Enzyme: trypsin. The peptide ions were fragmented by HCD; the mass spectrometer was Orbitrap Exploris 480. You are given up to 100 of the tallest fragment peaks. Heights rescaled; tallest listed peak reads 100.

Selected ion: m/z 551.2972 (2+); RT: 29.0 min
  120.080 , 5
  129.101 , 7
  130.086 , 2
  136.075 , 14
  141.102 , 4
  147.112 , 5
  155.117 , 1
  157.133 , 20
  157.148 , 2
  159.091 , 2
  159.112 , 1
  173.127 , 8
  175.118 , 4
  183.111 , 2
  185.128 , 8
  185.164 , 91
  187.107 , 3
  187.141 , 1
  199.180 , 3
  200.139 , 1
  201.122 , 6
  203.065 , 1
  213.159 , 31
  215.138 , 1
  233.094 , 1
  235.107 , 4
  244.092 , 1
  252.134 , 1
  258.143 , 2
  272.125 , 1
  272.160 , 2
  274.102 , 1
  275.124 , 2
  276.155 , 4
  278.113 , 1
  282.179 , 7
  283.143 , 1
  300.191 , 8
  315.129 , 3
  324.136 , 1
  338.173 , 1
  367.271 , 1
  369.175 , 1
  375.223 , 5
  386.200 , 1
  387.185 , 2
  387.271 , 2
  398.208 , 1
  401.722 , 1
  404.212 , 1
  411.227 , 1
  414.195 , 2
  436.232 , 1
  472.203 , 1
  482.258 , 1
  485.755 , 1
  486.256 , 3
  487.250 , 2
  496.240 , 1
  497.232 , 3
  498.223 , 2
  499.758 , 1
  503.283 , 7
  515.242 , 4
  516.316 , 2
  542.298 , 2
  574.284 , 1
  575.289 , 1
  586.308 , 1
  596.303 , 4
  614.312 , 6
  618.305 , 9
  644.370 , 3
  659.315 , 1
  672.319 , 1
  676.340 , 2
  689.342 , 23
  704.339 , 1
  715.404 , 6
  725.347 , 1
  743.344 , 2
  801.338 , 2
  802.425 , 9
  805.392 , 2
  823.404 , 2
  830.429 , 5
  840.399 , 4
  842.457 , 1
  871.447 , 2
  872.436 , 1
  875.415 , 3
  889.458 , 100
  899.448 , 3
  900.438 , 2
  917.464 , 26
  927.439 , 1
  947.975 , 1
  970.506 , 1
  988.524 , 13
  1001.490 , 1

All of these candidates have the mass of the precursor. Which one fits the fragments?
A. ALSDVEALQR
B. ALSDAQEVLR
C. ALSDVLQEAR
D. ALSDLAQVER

ALSDAQEVLR, labeled B. The b and y ion matches total 8 for A, 10 for B, 8 for C and 7 for D.

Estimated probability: 0.99
What each peak is:
157.133,a2
175.118,y1
185.128,b2
272.160,b3
369.175,b4-H2O
387.185,b4
387.271,y3
516.316,y4
644.370,y5
715.404,y6
830.429,y7
899.448,y8-H2O
900.438,y8-NH3
917.464,y8